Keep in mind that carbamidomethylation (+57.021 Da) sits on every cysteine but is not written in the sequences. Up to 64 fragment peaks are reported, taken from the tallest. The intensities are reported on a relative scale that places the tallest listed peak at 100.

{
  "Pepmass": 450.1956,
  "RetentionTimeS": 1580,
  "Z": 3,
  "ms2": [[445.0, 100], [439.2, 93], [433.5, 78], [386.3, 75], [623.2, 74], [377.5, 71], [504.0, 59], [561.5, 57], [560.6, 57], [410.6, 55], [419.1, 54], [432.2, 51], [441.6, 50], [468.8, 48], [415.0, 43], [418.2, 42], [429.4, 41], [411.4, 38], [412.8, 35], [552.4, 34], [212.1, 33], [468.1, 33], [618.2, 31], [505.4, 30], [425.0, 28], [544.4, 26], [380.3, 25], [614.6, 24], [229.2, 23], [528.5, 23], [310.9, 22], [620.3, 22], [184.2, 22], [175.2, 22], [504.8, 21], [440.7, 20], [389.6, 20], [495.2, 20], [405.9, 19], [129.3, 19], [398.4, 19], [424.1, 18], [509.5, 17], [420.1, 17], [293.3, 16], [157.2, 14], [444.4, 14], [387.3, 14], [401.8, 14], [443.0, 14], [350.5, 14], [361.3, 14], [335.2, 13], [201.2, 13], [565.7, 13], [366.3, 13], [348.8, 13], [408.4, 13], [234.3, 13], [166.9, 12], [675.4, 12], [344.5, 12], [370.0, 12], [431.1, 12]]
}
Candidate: NNNADAEDKSDR
Estimated confidence: almost certain, 99%
Modified residues: none
Precursor error: -0.1 ppm
Share of listed intensity explained: 18%
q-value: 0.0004
Protein: Polyglutamine-binding protein 1 (Pqbp1, Q91VJ5)
Protein positions: 94-105
Species: Mus musculus
Residues whose order the peaks leave open: A6-E7, K9-D11
Matched peaks: {"y1": 175.2, "a2": 201.2, "b2": 229.2, "y7^2": 410.6, "precursor-18^3": 444.4, "y8^2": 468.1, "y9^2": 504.0, "y4": 505.4, "y10^2": 560.6, "y11^2": 618.2, "y5": 620.3}

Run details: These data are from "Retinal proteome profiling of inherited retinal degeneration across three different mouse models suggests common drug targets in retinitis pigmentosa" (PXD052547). The sample was sourced from Mus musculus. Sample conditions: material: retina; genotype: RhoP23H/WT heterozygous; health: retinitis pigmentosa model (autosomal dominant). Enzyme: trypsin. Spectra were recorded on Orbitrap Fusion Lumos using HCD fragmentation. The fragment scans are low resolution (about ±0.5 m/z).